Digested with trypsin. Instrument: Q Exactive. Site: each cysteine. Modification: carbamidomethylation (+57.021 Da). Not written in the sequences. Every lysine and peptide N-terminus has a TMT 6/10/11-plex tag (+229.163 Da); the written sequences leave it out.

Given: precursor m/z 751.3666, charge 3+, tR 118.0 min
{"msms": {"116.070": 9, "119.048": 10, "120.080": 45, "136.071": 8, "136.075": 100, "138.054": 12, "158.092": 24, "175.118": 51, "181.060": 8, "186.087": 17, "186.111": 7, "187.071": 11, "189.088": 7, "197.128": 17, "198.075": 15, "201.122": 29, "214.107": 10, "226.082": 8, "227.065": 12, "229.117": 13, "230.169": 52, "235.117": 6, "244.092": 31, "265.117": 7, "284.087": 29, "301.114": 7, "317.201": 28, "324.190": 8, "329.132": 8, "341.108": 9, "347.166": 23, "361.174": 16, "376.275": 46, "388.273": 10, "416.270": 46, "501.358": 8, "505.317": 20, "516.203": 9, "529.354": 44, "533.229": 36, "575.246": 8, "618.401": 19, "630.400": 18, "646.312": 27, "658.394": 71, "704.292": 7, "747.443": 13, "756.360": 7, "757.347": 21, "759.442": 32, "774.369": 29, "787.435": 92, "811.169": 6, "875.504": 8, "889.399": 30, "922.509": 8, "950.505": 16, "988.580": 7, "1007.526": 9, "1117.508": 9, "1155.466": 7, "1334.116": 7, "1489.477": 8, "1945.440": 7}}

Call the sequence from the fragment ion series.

Charge 3+ and m/z 751.3666 put the neutral mass of the precursor at 2251.078 Da.

y ladder, read from the C-terminal end, beginning with water plus a proton (19.018):
y1 175.118: +156.100 = R
y3 347.166: +172.048 = a gap that could be D + G
y(n) 533.229: +186.063 = a gap that could be W, or A + D, or E + G
y(n) 646.312: +113.083 = L/I
y(n) 774.369: +128.057 = Q
y(n) 889.399: +115.030 = D
y(n) 1117.508: +228.109 = a gap that could be D + L/I, or E + V, or M + P
Going from the last y ion to the whole peptide (MH+): 1134.58 = residues left unassigned

b ladder, read from the N-terminal end, beginning with a proton (1.007):
b1 317.201: +316.194 = S with the terminal +229.16
b2 416.270: +99.069 = V
b3 529.354: +113.084 = L/I
b4 658.394: +129.040 = E
b5 787.435: +129.041 = E
b6 950.505: +163.070 = Y
b7 1007.526: +57.021 = G

Between the cleavages of b 1007.526 and y 1117.508, by the precursor mass: 128.06 = Q

Partial sequence: SVLEEYGQ(228.109 Da)DQL(186.063 Da)(172.048 Da)R. Each L may be isoleucine.

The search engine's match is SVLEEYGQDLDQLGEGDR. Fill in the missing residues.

Gap 228.109 -> DL (228.111)
Gap 186.063 -> GE (186.064)
Gap 172.048 -> GD (172.048)
Calculated mass 2251.081 Da; observed 2251.078 Da.

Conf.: almost certain
Interpreted peaks: 175.118 -> y1 +R, 347.166 -> y3 +GD, 533.229 -> y5 +GE, 646.312 -> y6 +L, 774.369 -> y7 +Q, 889.399 -> y8 +D, 1117.508 -> y10 +DL, 575.246 -> y15^3, 317.201 -> b1 +S, 416.270 -> b2 +V, 529.354 -> b3 +L, 658.394 -> b4 +E, 787.435 -> b5 +E, 950.505 -> b6 +Y, 1007.526 -> b7 +G, 158.092 -> y1-17, 516.203 -> y5-17, 756.360 -> y7-18, 757.347 -> y7-17, 388.273 -> a2, 501.358 -> a3, 630.400 -> a4, 759.442 -> a5, 922.509 -> a6, 186.087 -> int. GQ, 187.071 -> int. GE, 201.122 -> int. DL-28, 229.117 -> int. DL, 244.092 -> int. QD, 301.114 -> int. GQD, 136.075 -> Y immonium, 230.169 -> tag ion